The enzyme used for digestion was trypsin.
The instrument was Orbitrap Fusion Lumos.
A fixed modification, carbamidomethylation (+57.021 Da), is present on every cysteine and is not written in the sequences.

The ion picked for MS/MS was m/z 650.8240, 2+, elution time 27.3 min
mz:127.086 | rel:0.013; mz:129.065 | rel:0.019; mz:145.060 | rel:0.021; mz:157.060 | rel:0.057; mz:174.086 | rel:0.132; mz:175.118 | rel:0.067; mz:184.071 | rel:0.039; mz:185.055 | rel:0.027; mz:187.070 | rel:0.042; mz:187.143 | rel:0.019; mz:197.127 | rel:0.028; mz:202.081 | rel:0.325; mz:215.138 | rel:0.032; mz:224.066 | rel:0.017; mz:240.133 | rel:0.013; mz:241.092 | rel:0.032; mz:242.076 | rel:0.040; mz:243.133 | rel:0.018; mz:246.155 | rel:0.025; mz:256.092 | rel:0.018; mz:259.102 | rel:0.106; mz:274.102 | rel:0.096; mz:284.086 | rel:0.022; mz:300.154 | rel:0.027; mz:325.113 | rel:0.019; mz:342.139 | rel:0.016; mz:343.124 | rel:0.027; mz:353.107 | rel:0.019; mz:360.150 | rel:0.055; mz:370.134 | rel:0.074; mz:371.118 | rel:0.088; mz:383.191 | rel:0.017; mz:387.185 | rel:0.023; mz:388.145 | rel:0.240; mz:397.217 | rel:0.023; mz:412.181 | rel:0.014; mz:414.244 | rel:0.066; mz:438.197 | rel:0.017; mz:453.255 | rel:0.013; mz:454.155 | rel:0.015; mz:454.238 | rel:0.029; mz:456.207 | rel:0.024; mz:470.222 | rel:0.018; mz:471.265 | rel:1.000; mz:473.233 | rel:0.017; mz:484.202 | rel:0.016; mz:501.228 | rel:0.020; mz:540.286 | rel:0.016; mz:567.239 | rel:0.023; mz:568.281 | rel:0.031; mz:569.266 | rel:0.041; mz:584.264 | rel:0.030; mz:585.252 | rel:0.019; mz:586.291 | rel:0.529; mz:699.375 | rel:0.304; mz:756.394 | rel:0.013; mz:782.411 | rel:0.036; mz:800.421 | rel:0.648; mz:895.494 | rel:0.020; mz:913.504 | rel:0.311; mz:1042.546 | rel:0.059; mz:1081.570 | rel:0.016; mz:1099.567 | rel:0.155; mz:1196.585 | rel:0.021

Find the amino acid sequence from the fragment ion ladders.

A neutral mass of 1299.633 Da follows from the precursor at m/z 650.8240 with charge 2+.

From a start of water plus a proton (19.018), the y ions read from the C-terminal end:
y1 175.118: +156.100 = R
y2 246.155: +71.037 = A
y4 414.244: +168.089 = a gap that may be A + P (this step gives no order)
y5 471.265: +57.021 = G
y6 586.291: +115.026 = a mass that would fit D
y7 699.375: +113.084 = L/I
y8 800.421: +101.046 = T
y9 913.504: +113.083 = L/I
y10 1042.546: +129.042 = E
y11 1099.567: +57.021 = G
Delta mass, final y ion to intact peptide (MH+): 201.07 = a gap that may be N + S (this step gives no order)

b series (read from the N-terminus; start 1.007, a proton):
b2 202.081: +201.074 = a gap that may be N + S (this step gives no order)
b3 259.102: +57.021 = G
b4 388.145: +129.043 = E
b5 501.228: +113.083 = L/I

Sequence with mass gaps: (201.074 Da)GELTL(115.026 Da)G(168.089 Da)AR. Mass does not tell L from I, so L stands for either.

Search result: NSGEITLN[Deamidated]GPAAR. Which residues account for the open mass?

NS accounts for the 201.074 gap (calc. 201.075).
N[Deamidated] accounts for the 115.026 gap (calc. 115.027).
PA accounts for the 168.089 gap (calc. 168.090).
Total: 1299.642 Da calculated, 1299.633 Da from the precursor.

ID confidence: firm
Labelled peaks:
m/z 145.060: int. SG
m/z 174.086: a2
m/z 175.118: y1
m/z 184.071: b2-H2O
m/z 185.055: b2-NH3
m/z 187.070: int. GE
m/z 187.143: int. IT-CO
m/z 197.127: int. IT-H2O
m/z 202.081: b2
m/z 215.138: int. IT
m/z 240.133: int. PAA
m/z 241.092: b3-H2O
m/z 242.076: b3-NH3
m/z 243.133: int. EI
m/z 246.155: y2
m/z 256.092: int. SGE-H2O
m/z 259.102: b3
m/z 274.102: int. SGE
m/z 300.154: int. GEI
m/z 360.150: a4
m/z 370.134: b4-H2O
m/z 371.118: b4-NH3
m/z 383.191: int. LN[Deamidated]GP
m/z 387.185: int. SGEI
m/z 388.145: b4
m/z 397.217: y4-NH3
m/z 414.244: y4
m/z 454.238: y5-NH3
m/z 471.265: y5
m/z 473.233: a5
m/z 484.202: b5-NH3
m/z 501.228: b5
m/z 569.266: y6-NH3
m/z 584.264: b6-H2O
m/z 585.252: b6-NH3
m/z 586.291: y6
m/z 699.375: y7
m/z 782.411: y8-H2O
m/z 800.421: y8
m/z 895.494: y9-H2O
m/z 913.504: y9
m/z 1042.546: y10
m/z 1099.567: y11